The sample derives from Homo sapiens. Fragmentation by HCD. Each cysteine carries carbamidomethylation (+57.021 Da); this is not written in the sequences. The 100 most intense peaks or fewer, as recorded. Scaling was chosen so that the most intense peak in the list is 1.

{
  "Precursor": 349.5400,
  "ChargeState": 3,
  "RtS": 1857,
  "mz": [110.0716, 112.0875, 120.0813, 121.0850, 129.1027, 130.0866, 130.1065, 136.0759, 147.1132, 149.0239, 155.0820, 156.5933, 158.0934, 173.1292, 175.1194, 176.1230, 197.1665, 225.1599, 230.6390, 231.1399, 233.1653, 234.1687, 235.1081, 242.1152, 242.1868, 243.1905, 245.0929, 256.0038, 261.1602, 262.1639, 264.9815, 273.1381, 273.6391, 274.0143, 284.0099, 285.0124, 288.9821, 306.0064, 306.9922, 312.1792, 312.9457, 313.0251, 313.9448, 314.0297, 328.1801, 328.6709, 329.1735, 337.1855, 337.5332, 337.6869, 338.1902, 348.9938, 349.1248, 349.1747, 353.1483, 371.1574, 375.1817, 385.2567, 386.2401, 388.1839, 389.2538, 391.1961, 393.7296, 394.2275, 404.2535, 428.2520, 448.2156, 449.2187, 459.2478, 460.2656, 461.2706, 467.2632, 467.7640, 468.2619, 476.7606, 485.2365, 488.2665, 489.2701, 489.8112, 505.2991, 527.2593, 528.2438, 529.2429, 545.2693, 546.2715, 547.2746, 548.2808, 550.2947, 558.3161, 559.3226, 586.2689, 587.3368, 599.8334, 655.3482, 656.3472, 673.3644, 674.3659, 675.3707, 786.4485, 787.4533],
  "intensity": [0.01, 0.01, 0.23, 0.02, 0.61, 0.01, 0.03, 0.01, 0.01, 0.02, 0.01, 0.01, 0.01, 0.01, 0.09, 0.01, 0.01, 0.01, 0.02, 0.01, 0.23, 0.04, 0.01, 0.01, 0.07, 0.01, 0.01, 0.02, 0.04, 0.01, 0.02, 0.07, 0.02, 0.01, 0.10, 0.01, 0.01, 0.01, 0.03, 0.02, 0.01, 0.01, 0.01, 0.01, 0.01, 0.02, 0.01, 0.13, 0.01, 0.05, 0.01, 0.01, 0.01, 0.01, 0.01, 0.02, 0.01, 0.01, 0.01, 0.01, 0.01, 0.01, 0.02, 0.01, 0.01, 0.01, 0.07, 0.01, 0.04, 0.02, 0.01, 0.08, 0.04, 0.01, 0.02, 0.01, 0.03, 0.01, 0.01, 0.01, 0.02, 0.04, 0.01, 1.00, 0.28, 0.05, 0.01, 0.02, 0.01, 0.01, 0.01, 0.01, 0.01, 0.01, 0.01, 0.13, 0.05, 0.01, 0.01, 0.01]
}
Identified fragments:
175.1194,y(1) +R
391.1961,y(3) +SE
448.2156,y(4) +G
545.2693,y(5) +P
273.1381,y(5)²⁺
673.3644,y(6) +K
337.1855,y(6)²⁺
786.4485,y(7) +L
393.7296,y(7)²⁺
467.2632,y(8)²⁺ +F
261.1602,b(2) +IF
158.0934,y(1)-NH3
527.2593,y(5)-H2O
528.2438,y(5)-NH3
655.3482,y(6)-H2O
328.1801,y(6)-H2O²⁺
328.6709,y(6)-NH3²⁺
233.1653,a(2)
155.0820,internal-PG
242.1152,internal-PGS
242.1868,internal-LK
371.1574,internal-PGSE
389.2538,internal-FLK
112.0875,imm R-NH3
120.0813,imm F
121.0850,imm F M+1
176.1230,y(1) M+1
234.1687,a(2) M+1
243.1905,internal-LK M+1
262.1639,b(2) M+1
273.6391,y(5)²⁺ M+1
329.1735,y(6)-NH3²⁺ M+1
337.6869,y(6)²⁺ M+1
338.1902,y(6)²⁺ M+2
394.2275,y(7)²⁺ M+1
449.2187,y(4) M+1
467.7640,y(8)²⁺ M+1
468.2619,y(8)²⁺ M+2
529.2429,y(5)-NH3 M+1
546.2715,y(5) M+1
547.2746,y(5) M+2
548.2808,y(5) M+3
674.3659,y(6) M+1
675.3707,y(6) M+2
787.4533,y(7) M+1
Proposed peptides: {"IFLKPGSER": "secure"}
Molecular formula: C48H79N13O13
Monoisotopic mass: 1045.5920 Da
Error: +5.9 ppm
Precursor neutral mass: 1045.598 Da